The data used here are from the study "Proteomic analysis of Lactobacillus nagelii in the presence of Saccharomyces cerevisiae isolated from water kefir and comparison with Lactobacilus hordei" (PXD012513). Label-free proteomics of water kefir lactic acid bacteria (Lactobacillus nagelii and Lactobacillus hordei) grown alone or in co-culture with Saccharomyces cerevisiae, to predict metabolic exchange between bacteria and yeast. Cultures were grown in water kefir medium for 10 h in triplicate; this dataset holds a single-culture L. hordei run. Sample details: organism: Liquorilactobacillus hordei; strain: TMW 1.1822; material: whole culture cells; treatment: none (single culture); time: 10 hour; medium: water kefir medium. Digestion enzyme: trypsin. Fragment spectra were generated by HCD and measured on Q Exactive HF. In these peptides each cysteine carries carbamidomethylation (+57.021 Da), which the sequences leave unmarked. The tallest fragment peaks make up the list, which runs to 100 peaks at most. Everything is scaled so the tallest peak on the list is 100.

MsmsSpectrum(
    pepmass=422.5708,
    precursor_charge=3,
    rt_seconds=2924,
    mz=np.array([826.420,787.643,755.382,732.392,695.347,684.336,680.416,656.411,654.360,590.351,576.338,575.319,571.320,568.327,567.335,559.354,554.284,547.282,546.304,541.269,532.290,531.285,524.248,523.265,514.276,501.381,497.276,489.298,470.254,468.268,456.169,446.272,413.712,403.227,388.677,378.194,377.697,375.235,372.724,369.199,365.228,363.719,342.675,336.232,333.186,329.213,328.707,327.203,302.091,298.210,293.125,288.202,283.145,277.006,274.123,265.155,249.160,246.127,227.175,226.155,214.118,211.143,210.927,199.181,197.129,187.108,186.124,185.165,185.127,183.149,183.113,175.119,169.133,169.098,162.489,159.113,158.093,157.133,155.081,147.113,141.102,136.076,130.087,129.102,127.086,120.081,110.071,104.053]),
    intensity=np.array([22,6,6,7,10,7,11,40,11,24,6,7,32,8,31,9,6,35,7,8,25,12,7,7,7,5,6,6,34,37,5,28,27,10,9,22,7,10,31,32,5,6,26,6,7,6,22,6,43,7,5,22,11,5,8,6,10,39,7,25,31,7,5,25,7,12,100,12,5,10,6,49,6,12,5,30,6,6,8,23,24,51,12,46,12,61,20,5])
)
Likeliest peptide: NVIIAAHGN(deam)SLR, high
Modified residues: deamidation on N9
Molecular formula: C54H92N18O17
Share of listed intensity explained: 30%
Backbone bonds with an ion: 10 of 11
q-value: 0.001
Precursor neutral mass: 1264.691 Da
Order not fixed by the main ion series: G8-N9
Peak annotations: 110.071 imm(H) | 158.093 y1-NH3 | 175.119 y1 | 186.124 a2 | 214.118 b2 | 288.202 y2 | 298.210 int IIA | 327.203 b3 | 342.675 y6(2+) | 375.235 y3 | 378.194 y7(2+) | 413.712 y8(2+) | 470.254 y9(2+) | 546.304 b11(2+) | 547.282 y5 | 576.338 y11(2+) | 684.336 y6 | 755.382 y7 | 826.420 y8